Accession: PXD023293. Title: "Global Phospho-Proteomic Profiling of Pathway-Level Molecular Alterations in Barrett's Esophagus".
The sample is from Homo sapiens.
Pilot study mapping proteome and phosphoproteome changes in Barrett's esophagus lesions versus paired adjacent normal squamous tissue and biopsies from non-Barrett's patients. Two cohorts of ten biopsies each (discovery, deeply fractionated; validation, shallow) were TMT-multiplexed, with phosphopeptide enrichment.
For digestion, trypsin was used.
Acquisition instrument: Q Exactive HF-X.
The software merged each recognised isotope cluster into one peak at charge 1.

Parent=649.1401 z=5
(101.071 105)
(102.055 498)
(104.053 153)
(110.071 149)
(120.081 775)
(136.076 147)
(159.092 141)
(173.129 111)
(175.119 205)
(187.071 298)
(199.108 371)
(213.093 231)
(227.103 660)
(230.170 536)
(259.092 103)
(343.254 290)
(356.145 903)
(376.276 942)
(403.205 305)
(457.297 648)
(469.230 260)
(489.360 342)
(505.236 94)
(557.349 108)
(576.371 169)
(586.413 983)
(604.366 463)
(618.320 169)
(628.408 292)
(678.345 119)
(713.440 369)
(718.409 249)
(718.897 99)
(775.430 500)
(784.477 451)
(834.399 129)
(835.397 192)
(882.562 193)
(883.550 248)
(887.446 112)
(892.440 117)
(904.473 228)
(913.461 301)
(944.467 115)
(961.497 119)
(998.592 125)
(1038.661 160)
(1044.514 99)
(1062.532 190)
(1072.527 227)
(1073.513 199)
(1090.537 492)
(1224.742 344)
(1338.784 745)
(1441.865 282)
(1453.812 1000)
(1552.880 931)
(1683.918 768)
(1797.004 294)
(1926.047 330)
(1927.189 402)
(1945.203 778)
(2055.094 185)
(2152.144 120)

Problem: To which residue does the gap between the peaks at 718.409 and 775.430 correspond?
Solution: A gap of 57.021 fits glycine (G), residue mass 57.021.

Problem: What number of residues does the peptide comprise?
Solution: It contains 24 residues.

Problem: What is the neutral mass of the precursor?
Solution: 3240.664 Da; that is (m/z − 1.00728) times 5.

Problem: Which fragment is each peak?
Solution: [(101.071, "imm(Q)"), (102.055, "imm(E)"), (104.053, "imm(M)"), (120.081, "imm(F)"), (159.092, "imm(W)"), (187.071, "internal GE"), (199.108, "internal EP-CO"), (227.103, "internal EP"), (230.170, "cleaved tag"), (259.092, "internal EE"), (343.254, "b1+"), (356.145, "internal EPE"), (376.276, "y1+"), (457.297, "b2+"), (469.230, "internal PEEL"), (489.360, "y2+"), (576.371, "a3+"), (586.413, "y3+"), (604.366, "b3+"), (718.409, "b4+"), (718.897, "y10-NH3++"), (775.430, "b5+"), (882.562, "y6+"), (887.446, "b6-NH3+"), (904.473, "b6+"), (944.467, "b7-NH3+"), (961.497, "b7+"), (1038.661, "y7+"), (1072.527, "b8-H2O+"), (1073.513, "b8-NH3+"), (1090.537, "b8+"), (1224.742, "y8+"), (1338.784, "y9+"), (1453.812, "y10+"), (1552.880, "y11+"), (1683.918, "y12+"), (1797.004, "y13+"), (1926.047, "y14+"), (2055.094, "y15+"), (2152.144, "y16+")]

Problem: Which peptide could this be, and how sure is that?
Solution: [TMT6plex]-LNFNGEGEPEELMVDNWRPAQPLK[TMT6plex], probability 0.99

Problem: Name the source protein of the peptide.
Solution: Carbonic anhydrase 2 (CA2, P00918), residues 228 to 251.

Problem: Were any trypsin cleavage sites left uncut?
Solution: No site was missed.

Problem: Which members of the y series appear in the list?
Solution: y1, y2, y3, y6, y7, y8, y9, y10, y11, y12, y13, y14, y15 and y16.